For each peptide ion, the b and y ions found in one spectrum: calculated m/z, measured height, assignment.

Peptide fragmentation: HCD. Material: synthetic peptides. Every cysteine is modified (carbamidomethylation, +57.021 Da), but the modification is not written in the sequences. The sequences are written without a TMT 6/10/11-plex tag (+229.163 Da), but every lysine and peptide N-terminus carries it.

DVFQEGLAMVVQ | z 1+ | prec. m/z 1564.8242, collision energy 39
* 147.076	50 = y1
* 246.145	40 = y2
* 345.197	999 = b1
* 444.266	729 = b2
* 591.334	629 = b3
* 719.393	569 = b4
* 848.435	470 = b5
* 905.457	869 = b6
* 1018.541	539 = b7
* 1089.578	519 = b8
* 1220.634	120 = y11
* 1319.687	20 = b10

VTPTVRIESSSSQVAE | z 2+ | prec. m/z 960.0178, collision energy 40
* 148.060	240 = y1
* 219.098	240 = y2
* 329.239	999 = b1
* 430.286	549 = b2
* 563.345	110 = b8^2
* 628.387	200 = b4
* 650.377	40 = b10^2
* 693.893	60 = b11^2
* 727.455	180 = b5
* 737.409	160 = b12^2
* 801.438	430 = b13^2
* 850.973	80 = b14^2
* 1489.749	60 = y14

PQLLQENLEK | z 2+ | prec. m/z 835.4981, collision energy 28
* 376.276	999 = y1
* 455.282	509 = b2
* 505.318	330 = y2
* 568.366	629 = b3
* 618.402	160 = y3
* 681.450	619 = b4
* 732.445	380 = y4
* 809.508	360 = b5
* 861.488	290 = y5
* 938.551	270 = b6
* 989.547	370 = y6
* 1052.594	100 = b7
* 1102.631	310 = y7
* 1165.678	90 = b8
* 1215.715	120 = y8
* 1294.720	220 = b9
* 1343.773	20 = y9

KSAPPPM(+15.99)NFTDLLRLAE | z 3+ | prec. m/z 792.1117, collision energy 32
* 148.060	20 = y1
* 219.098	20 = y2
* 294.218	30 = b1^2
* 337.734	100 = b2^2
* 373.252	999 = b3^2
* 421.779	859 = b4^2
* 470.305	160 = b5^2
* 488.283	50 = y4
* 518.831	40 = b6^2
* 587.428	30 = b1
* 592.349	130 = b7^2
* 601.367	40 = y5
* 649.371	130 = b8^2
* 674.460	130 = b2
* 714.451	240 = y6
* 718.366	70 = y12^2
* 722.905	70 = b9^2
* 745.497	639 = b3
* 766.893	190 = y13^2
* 773.429	30 = b10^2
* 815.419	480 = y14^2
* 829.478	110 = y7
* 830.942	130 = b11^2
* 842.550	40 = b4
* 887.484	30 = b12^2
* 930.525	210 = y8
* 1077.594	140 = y9
* 1078.619	80 = b15^2
* 1191.637	150 = y10
* 1435.725	110 = y12
* 1532.778	60 = y13

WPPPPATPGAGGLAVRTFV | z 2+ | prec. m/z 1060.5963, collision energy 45
* 265.155	50 = y2
* 416.250	729 = b1
* 513.302	120 = b2
* 522.303	100 = y4
* 572.827	100 = y12^2
* 621.372	100 = y5
* 623.351	290 = y13^2
* 692.409	120 = y6
* 755.922	60 = y16^2
* 805.493	100 = y7
* 862.515	180 = y8
* 919.536	290 = y9
* 990.573	120 = y10
* 1047.595	230 = y11
* 1144.647	999 = y12
* 1201.657	110 = b10
* 1245.695	110 = y13
* 1315.700	70 = b12
* 1316.732	140 = y14
* 1413.785	360 = y15
* 1510.838	290 = y16
* 1607.890	120 = y17
* 1704.943	50 = y18